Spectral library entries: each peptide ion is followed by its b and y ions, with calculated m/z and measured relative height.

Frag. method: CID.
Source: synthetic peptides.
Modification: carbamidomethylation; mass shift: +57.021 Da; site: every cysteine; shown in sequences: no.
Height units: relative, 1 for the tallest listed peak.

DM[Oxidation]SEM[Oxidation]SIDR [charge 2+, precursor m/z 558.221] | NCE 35
853.37/1.000 "y7", 637.30/0.294 "y5", 290.15/0.275 "y2", 263.07/0.266 "b2", 490.26/0.243 "y4"
766.34/0.168 "y6", 826.30/0.118 "b7", 500.71/0.103 "y8(2+)", 626.18/0.100 "b5", 479.14/0.087 "b4"
245.63/0.080 "y4(2+)", 941.32/0.073 "b8", 403.23/0.070 "y3", 350.10/0.060 "b3", 175.12/0.057 "y1"
713.21/0.043 "b6", 427.19/0.015 "y7(2+)", 1000.41/0.002 "y8", 319.15/0.001 "y5(2+)"

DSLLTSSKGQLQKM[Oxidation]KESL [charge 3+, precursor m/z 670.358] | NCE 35
790.92/1.000 "y14(2+)", 847.46/0.553 "y15(2+)", 740.40/0.341 "y13(2+)", 565.81/0.142 "b11(2+)", 653.36/0.117 "y11(2+)"
904.00/0.093 "y16(2+)", 316.15/0.089 "b3", 696.88/0.079 "y12(2+)", 589.32/0.074 "y10(2+)", 895.97/0.066 "b16(2+)"
440.23/0.066 "y7(2+)", 429.23/0.064 "b4", 751.40/0.040 "y6", 530.28/0.037 "b5", 617.31/0.034 "b6"
623.31/0.034 "y5", 629.84/0.034 "b12(2+)", 831.45/0.031 "b15(2+)", 939.49/0.031 "b17(2+)", 496.78/0.031 "y8(2+)"
879.46/0.026 "y7", 560.81/0.019 "y9(2+)", 1017.52/0.018 "b10", 693.88/0.017 "b13(2+)", 219.13/0.013 "y2"
767.40/0.012 "b14(2+)", 476.27/0.012 "y4", 1177.62/0.011 "y10", 992.54/0.010 "y8", 445.23/0.010 "b9(2+)"
203.07/0.009 "b2", 1130.61/0.008 "b11", 509.26/0.008 "b10(2+)", 704.35/0.007 "b7", 312.16/0.007 "y5(2+)"
1258.66/0.005 "b12", 832.44/0.004 "b8", 889.46/0.004 "b9", 1386.76/0.003 "b13", 1120.60/0.002 "y9"
348.18/0.002 "y3", 1479.78/0.001 "y13"

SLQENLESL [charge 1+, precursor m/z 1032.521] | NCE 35
814.39/1.000 "b7", 901.43/0.866 "b8", 685.35/0.696 "b6", 832.40/0.238 "y7", 704.35/0.114 "y6"
572.27/0.108 "b5", 575.30/0.087 "y5", 458.22/0.038 "b4", 945.49/0.012 "y8", 348.18/0.011 "y3"
329.18/0.009 "b3", 461.26/0.009 "y4"